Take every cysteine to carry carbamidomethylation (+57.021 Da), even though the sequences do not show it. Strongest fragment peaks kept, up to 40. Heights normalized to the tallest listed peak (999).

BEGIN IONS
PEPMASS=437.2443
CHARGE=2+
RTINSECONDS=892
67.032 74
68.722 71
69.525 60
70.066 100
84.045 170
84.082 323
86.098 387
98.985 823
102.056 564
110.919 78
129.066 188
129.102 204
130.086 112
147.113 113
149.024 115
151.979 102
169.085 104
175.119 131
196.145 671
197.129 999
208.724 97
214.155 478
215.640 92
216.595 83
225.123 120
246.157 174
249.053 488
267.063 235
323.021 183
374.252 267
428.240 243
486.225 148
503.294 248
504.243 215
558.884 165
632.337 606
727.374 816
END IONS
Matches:
1. QIEEARK - probable
PTMs: none; Elemental formula: C36H64N12O13; Theoretical neutral mass: 872.4716 Da; Precursor mass error: +2.8 ppm; Bond coverage: 4 of 6; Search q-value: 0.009; Neutral mass: 872.474 Da; Order taken from the database: Q1-I2, A5-R6
Peak labels: 147.113 y1 | 374.252 y3 | 503.294 y4 | 632.337 y5 | 727.374 b6 | 129.102 y1-H2O | 130.086 y1-NH3 | 225.123 b2-NH3 | 214.155 a2 | 428.240 parent-H2O++ | 84.045 imm E-H2O | 84.082 imm K-NH3 | 86.098 imm L/I | 102.056 imm E

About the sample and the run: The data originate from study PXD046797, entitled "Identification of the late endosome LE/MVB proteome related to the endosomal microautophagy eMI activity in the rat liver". Biological source: Rattus norvegicus. Sample conditions: material: liver subcellular fraction; extract: co-immunoprecipitation. Proteolysis: trypsin.